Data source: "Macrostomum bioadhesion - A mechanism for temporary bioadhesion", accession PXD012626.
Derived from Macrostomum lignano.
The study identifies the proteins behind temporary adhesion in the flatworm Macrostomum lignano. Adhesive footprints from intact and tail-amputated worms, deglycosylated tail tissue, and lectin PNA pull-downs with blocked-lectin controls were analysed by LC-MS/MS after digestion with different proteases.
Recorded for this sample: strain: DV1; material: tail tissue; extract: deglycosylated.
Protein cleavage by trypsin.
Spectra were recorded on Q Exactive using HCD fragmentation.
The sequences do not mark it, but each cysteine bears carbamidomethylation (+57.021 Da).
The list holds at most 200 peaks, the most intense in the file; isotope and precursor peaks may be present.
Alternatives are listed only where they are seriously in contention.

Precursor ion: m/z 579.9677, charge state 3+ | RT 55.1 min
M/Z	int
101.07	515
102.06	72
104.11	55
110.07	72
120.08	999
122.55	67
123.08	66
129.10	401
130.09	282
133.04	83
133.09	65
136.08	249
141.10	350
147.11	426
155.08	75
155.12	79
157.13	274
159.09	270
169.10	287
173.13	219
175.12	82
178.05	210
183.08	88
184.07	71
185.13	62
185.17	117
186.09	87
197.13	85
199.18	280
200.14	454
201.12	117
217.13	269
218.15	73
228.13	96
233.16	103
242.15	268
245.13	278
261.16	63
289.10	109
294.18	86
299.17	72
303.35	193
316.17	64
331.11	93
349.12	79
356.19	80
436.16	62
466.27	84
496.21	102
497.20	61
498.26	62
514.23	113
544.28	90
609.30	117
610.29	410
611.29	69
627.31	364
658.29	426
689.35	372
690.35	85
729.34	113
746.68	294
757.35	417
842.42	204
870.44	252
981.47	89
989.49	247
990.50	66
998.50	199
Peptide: QAEANLLQLVCSTYK
Estimated confidence: 99%
Alternative assignments: none close
Modifications: only the fixed ones
Chemical formula: C75H124N20O25S
Observed mass: 1736.881 Da
Residues the ladder does not order: Q1-N5, S12-Y14
Labelled peaks:
101.07: a_1
102.06: immonium E
129.10: y_1-18
130.09: y_1-17
133.04: immonium C(cam)
136.08: immonium Y
147.11: y_1
183.08: b_2-17
299.17: internal ANL
331.11: internal CST-18
349.12: internal CST
496.21: b_5-18
497.20: b_5-17
498.26: y_4
514.23: b_5
609.30: b_6-18
610.29: b_6-17
611.29: b_6-17 M+1
627.31: b_6
658.29: y_5
757.35: y_6
870.44: y_7
981.47: y_8-17
998.50: y_8